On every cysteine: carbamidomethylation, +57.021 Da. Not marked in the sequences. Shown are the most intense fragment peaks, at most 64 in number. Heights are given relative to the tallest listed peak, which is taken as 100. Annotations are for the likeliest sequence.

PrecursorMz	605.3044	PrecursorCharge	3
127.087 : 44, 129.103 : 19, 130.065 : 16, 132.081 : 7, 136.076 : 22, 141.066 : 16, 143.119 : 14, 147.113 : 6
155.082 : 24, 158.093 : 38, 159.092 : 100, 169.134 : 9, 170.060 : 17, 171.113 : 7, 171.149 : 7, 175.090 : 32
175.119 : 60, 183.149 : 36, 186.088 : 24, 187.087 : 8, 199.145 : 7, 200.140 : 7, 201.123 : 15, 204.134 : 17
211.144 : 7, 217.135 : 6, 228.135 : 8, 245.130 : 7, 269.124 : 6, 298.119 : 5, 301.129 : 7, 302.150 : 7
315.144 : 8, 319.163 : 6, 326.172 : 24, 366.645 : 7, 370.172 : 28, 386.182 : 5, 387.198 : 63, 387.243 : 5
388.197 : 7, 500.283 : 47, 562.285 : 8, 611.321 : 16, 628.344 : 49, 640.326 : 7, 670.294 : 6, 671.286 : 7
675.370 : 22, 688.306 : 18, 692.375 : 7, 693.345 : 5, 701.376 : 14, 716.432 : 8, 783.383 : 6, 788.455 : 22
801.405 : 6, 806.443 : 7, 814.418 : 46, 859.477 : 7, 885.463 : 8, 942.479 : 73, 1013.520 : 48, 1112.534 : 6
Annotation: 175.119 = y(1)+ +R, 387.198 = y(3)+ +PD, 500.283 = y(4)+ +L, 628.344 = y(5)+ +Q, 814.418 = y(6)+ +W, 885.463 = y(7)+ +A, 942.479 = y(8)+ +G, 1013.520 = y(9)+ +A, 186.088 = b(2)+ +NA, 688.306 = b(6)+, 611.321 = y(5)-NH3+, 269.124 = b(3)-H2O+, 370.172 = b(4)-H2O+, 670.294 = b(6)-H2O+, 671.286 = b(6)-NH3+, 783.383 = b(7)-H2O+, 158.093 = a(2)+, 183.149 = LP-CO internal, 200.140 = NI-CO internal, 211.144 = LP internal, 228.135 = NI internal, 301.129 = WN internal, 315.144 = WQ internal, 326.172 = LPD internal, 386.182 = AWQ internal, 159.092 = imm. W
Peptide: NATTWNIAGAWQLPDR - 99%
Chemical formula: C81H120N24O24
Mass error: +0.4 ppm
Share of listed intensity explained: 62%
Backbone bonds with an ion: 10 of 15
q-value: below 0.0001
Species: Paracoccus denitrificans
Measured neutral mass: 1812.891 Da

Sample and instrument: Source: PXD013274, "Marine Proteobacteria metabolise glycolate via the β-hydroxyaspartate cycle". The sample derives from Paracoccus denitrificans PD1222. Sample details: strain: PD1222; material: cells; time: mid-exponential phase; extract: SDS lysate, tryptic peptides (SP3). Enzyme used for proteolysis: trypsin. Instrument for these spectra: Q Exactive.